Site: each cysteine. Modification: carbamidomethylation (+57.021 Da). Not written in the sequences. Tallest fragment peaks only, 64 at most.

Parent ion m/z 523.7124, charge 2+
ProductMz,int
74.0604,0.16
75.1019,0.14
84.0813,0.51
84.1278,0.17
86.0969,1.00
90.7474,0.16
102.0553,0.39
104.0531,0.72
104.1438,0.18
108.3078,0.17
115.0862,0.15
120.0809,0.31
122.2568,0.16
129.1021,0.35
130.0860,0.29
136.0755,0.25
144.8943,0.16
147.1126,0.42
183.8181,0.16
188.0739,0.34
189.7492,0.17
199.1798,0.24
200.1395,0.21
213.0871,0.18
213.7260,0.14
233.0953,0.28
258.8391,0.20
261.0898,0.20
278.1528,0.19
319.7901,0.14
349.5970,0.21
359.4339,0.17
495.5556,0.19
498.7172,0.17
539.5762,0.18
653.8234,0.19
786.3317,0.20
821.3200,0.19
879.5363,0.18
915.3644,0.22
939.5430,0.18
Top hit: MEETYDMK, almost certain
Modified residues: none; Mass error: +0.6 ppm; Backbone bonds with an ion: 3 of 7; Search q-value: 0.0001; Source protein: Serpin B6 (LOC115569725, A0A671Z2S5); Location: 318-325; Order not fixed by the main ion series: M1-E2, E3-D6
Peaks accounted for:
  104.0531 immonium M
  84.0813 immonium K-NH3
  147.1126 y1
  102.0553 immonium E
  129.1021 y1-H2O
  130.0860 y1-NH3
  233.0953 a2
  136.0755 immonium Y
  261.0898 b2
  786.3317 y6
  278.1528 y2
  74.0604 immonium T

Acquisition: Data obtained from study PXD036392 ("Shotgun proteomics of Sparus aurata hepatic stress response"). The sample was prepared from Sparus aurata. Recorded for this sample: material: liver; trial: net handling; time: 45 days. Digestion enzyme: trypsin. The data come from Q Exactive.